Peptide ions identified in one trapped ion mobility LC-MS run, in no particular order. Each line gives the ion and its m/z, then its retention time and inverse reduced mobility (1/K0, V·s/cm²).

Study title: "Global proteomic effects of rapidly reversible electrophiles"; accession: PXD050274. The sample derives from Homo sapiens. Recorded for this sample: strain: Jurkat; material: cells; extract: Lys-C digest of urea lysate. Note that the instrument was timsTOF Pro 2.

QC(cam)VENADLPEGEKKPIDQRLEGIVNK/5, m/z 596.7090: 28.4 min, 1/K0 0.858
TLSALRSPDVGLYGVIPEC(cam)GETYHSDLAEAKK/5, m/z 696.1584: 35.4 min, 1/K0 0.935
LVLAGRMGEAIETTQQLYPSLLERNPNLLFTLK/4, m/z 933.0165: 47.9 min, 1/K0 1.092
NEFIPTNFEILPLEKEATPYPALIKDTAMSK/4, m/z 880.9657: 45.8 min, 1/K0 1.074
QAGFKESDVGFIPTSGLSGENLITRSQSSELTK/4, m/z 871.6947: 37.4 min, 1/K0 1.059
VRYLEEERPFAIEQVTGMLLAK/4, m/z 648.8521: 43.3 min, 1/K0 0.905
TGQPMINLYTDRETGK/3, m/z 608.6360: 28.7 min, 1/K0 0.805
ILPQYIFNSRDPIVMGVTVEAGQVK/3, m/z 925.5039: 43.8 min, 1/K0 1.147
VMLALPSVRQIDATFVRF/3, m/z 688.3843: 48.0 min, 1/K0 0.876
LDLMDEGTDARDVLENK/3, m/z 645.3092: 35.1 min, 1/K0 0.862
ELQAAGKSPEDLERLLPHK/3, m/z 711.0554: 31.8 min, 1/K0 0.949
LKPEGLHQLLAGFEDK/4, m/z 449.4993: 36.7 min, 1/K0 0.785
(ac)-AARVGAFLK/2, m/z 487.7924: 32.8 min, 1/K0 0.837
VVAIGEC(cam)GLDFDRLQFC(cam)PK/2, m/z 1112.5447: 40.0 min, 1/K0 1.261
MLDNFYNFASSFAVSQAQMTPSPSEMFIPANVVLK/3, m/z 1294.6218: 56.2 min, 1/K0 1.156
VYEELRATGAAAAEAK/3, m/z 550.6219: 24.1 min, 1/K0 0.837
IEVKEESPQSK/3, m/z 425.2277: 16.2 min, 1/K0 0.718
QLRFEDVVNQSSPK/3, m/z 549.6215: 29.0 min, 1/K0 0.818
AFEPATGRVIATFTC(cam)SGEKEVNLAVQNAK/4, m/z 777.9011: 39.8 min, 1/K0 0.986
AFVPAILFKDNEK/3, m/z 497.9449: 37.4 min, 1/K0 0.833
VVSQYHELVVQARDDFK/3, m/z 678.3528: 30.2 min, 1/K0 0.922
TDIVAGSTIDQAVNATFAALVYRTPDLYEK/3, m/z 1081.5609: 53.2 min, 1/K0 1.216
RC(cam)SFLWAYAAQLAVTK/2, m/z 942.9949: 42.7 min, 1/K0 1.176
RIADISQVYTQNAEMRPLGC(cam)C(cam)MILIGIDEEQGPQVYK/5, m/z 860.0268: 43.4 min, 1/K0 1.054
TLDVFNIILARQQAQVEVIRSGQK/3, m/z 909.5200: 42.7 min, 1/K0 1.089
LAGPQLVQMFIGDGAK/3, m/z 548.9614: 46.9 min, 1/K0 0.789
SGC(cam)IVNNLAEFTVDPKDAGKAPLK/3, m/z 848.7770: 36.0 min, 1/K0 0.984
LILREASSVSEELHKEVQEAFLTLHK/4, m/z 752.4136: 43.4 min, 1/K0 0.959
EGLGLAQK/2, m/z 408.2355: 22.2 min, 1/K0 0.740
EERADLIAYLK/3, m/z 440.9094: 33.7 min, 1/K0 0.778
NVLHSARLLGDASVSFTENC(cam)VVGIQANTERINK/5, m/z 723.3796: 37.9 min, 1/K0 0.976
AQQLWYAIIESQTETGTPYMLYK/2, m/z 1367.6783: 49.4 min, 1/K0 1.262